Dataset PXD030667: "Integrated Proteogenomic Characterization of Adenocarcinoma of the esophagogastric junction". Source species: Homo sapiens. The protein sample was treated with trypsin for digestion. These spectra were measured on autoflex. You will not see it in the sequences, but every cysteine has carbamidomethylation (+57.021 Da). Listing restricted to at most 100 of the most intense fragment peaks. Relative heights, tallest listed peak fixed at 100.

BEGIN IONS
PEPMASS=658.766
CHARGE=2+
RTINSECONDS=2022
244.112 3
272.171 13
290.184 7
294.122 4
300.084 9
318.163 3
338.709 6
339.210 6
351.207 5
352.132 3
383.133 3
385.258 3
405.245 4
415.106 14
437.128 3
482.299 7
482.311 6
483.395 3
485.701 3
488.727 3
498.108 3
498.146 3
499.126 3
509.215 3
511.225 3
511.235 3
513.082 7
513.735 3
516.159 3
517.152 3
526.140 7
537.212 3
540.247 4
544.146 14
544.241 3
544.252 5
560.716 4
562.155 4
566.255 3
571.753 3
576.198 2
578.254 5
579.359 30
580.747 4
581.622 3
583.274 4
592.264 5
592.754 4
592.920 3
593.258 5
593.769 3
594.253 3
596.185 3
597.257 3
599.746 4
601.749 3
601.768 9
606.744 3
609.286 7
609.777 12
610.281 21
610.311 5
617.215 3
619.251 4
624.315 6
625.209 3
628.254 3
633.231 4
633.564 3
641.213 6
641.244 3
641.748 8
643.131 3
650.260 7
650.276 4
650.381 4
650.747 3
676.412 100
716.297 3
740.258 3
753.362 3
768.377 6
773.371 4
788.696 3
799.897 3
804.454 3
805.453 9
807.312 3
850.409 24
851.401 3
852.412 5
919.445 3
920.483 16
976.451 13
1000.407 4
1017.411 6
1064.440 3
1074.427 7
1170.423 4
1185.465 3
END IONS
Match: NQGS(ph)PEICGFK - 99%
Bond coverage: 9 of 10
From protein: Dedicator of cytokinesis protein 8 (DOCK8, Q8NF50)
Residues: 136-146
Organism: Homo sapiens
Precursor neutral mass: 1315.517 Da
Order not shown by the fragments: G9-F10
Fragment ions:
m/z 351.207: y3
m/z 488.727: y9-H3PO4++
m/z 509.215: y8++
m/z 511.235: y4
m/z 592.754: y10-H2O++
m/z 593.258: y10-H2O++ iso1
m/z 601.749: y10++
m/z 609.777: p-H3PO4++
m/z 624.315: y5
m/z 650.260: p-NH3++
m/z 753.362: y6
m/z 850.409: y7
m/z 919.445: y8-H3PO4
m/z 976.451: y9-H3PO4
m/z 1017.411: y8
m/z 1074.427: y9
m/z 1170.423: b10
m/z 1185.465: y10-NH3